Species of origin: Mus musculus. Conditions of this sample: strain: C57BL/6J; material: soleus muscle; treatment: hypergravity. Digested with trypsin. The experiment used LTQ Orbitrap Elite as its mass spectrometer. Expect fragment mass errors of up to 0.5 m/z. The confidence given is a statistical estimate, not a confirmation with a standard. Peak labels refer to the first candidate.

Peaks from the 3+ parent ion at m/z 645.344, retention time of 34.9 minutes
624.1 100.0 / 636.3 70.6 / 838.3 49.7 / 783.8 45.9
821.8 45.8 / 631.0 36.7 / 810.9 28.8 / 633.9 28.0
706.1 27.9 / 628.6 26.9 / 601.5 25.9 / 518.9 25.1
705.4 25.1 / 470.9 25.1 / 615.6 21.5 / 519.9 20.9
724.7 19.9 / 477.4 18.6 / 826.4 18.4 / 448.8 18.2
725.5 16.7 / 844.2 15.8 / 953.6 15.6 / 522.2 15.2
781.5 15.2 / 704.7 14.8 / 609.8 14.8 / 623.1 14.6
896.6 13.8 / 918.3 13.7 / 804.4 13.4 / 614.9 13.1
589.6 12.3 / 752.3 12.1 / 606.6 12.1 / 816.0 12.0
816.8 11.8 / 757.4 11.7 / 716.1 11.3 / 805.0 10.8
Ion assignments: 757.4 y6, 953.6 y8, 477.4 y8(2+), 781.5 y13(2+), 838.3 y14(2+), 918.3 y15(2+), 752.3 b6, 589.6 b10(2+), 844.2 b14(2+), 624.1 b11-H2O(2+)
Proposed peptides: {"VC(cam)LLHEKTPVSEH(cam)VTK": "35%", "VC(cam)LLHEKTPVSE(cam)HVTK": "25%", "VC(cam)LLHEK(cam)TPVSEHVTK": "5%"}
Positional isomers that this scan does not fully resolve.
Measured neutral mass: 1933.010 Da